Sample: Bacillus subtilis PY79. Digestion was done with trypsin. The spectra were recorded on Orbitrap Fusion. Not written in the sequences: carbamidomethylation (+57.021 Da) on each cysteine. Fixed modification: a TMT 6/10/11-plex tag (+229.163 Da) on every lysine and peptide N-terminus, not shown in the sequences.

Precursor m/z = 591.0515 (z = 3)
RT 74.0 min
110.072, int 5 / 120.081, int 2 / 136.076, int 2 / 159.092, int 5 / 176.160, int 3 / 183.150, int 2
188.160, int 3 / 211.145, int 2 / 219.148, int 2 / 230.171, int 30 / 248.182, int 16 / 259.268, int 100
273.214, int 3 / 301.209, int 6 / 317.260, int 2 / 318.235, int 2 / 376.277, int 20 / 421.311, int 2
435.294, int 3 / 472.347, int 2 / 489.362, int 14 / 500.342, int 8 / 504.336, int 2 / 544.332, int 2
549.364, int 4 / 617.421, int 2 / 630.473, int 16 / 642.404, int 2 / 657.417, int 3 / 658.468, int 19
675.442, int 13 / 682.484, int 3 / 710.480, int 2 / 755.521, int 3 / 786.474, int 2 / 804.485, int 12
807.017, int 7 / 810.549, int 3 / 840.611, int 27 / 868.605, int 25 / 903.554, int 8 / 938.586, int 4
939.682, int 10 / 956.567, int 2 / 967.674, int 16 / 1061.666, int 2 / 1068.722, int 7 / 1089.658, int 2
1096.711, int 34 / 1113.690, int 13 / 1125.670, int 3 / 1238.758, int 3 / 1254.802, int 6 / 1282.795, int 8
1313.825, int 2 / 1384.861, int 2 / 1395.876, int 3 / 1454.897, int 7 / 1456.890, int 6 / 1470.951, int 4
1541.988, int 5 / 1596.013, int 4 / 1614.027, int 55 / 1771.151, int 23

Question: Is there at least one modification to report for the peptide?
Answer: Negative.

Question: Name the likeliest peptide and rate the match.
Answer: AKPIVEWLK (prob. 99%)

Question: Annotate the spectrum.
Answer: 376.277 is y1, 489.362 is y2, 675.442 is y3, 804.485 is y4, 903.554 is y5, 1113.690 is y7, 1470.951 is y8, 301.209 is b1, 658.468 is b2, 755.521 is b3, 868.605 is b4, 967.674 is b5, 1096.711 is b6, 1282.795 is b7, 1395.876 is b8, 786.474 is y4-H2O, 273.214 is a1, 630.473 is a2, 840.611 is a4, 939.682 is a5, 1068.722 is a6, 1254.802 is a7, 1771.151 is p, 159.092 is imm. W, 230.171 is intact tag